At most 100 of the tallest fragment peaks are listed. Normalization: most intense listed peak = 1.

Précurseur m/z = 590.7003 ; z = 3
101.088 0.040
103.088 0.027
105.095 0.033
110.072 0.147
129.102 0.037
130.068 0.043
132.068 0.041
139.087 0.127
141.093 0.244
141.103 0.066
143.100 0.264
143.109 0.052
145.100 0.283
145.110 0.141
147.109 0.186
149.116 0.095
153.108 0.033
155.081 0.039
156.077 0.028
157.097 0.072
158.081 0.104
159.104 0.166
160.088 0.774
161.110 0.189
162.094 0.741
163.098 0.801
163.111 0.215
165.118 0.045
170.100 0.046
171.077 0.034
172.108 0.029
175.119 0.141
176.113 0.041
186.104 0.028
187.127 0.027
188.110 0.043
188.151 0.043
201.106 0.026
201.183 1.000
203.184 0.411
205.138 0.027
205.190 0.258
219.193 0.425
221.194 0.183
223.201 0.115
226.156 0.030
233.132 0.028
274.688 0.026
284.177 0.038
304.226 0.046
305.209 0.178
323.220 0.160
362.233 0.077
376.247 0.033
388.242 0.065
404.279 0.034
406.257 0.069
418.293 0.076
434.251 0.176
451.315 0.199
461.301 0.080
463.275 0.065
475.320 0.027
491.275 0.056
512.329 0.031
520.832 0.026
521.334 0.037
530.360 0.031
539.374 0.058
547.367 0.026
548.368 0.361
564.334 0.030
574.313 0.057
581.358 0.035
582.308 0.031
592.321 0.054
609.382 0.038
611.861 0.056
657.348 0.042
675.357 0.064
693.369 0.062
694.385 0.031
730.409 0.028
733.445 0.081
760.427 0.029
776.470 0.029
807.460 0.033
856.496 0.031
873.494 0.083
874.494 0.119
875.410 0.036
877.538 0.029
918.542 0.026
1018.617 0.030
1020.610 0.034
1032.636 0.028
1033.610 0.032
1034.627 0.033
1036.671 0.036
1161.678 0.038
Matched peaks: 274.688 -> y2++; 305.209 -> tag ion; 406.257 -> a1; 434.251 -> b1; 451.315 -> y1; 463.275 -> a2; 491.275 -> b2; 530.360 -> y2-H2O; 548.368 -> y2; 574.313 -> b3-H2O; 592.321 -> b3; 611.861 -> b6++; 675.357 -> b4-H2O; 693.369 -> b4
Candidate: (+304.21)-EGTTPK(+304.21)PK(+304.21), probable
Mass error: -1.4 ppm
Share of listed intensity explained: 13%
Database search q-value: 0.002
Protein: Large ribosomal subunit protein eL37 (RPL37, P61927)

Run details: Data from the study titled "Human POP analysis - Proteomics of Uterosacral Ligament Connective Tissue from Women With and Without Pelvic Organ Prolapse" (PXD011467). The sample comes from Homo sapiens. Conditions of this sample: material: uterosacral ligament connective tissue. Digestion of the proteins employed trypsin. The mass spectrometer was Q Exactive.